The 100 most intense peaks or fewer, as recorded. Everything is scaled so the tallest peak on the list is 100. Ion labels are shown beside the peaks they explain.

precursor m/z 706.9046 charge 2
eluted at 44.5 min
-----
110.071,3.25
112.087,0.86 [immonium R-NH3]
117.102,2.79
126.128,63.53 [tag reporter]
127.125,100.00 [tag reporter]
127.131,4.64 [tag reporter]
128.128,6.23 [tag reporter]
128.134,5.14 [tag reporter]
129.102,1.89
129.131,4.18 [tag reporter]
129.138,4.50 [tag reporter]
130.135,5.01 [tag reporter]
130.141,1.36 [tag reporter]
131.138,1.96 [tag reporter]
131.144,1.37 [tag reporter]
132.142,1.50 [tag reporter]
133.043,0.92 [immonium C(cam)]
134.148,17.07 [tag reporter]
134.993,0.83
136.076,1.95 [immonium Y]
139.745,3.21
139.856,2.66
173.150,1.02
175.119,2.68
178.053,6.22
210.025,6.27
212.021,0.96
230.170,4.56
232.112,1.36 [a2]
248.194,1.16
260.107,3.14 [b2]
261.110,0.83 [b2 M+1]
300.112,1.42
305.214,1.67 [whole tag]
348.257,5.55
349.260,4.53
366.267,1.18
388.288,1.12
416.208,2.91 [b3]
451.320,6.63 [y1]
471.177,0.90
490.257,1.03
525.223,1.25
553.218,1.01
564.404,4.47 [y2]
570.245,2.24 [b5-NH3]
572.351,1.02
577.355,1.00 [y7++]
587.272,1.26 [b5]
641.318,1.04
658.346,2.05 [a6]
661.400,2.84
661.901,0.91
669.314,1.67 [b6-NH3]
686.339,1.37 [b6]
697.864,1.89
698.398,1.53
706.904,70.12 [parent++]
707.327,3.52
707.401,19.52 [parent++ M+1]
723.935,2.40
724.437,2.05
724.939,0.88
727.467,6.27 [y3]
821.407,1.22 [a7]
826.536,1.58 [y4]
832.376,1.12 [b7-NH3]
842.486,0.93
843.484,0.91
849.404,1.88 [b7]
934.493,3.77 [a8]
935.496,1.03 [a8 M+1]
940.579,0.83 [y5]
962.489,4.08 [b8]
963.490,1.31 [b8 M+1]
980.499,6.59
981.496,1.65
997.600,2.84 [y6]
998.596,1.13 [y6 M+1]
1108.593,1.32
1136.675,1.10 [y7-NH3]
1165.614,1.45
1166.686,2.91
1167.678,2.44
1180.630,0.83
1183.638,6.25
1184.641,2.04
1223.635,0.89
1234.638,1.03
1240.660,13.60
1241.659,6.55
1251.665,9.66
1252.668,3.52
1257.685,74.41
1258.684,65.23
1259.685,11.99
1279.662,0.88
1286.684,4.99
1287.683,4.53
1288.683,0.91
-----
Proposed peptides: {"VC(+57.02)RGNVYLK(+304.21)": "99%"}
Modified residues: carbamidomethylation on C2 and a TMTpro tag on K9 | Molecular formula: C56[13C]7H106N16[15N]2O16S | Theoretical neutral mass: 1411.7930 Da | Precursor error: +1.1 ppm | Backbone bonds with an ion: 7 of 8 | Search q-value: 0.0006 | Source protein: V-type proton ATPase 116 kDa subunit a 4 (Atp6v0a4, Q920R6) | Position in protein: 192-200 | Observed mass: 1411.795 Da

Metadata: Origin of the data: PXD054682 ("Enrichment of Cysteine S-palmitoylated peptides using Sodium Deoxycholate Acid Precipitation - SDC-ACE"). Species listed for the study: Acyrthosiphon pisum and Mus musculus. The digestion used trypsin. Peptide fragmentation: HCD.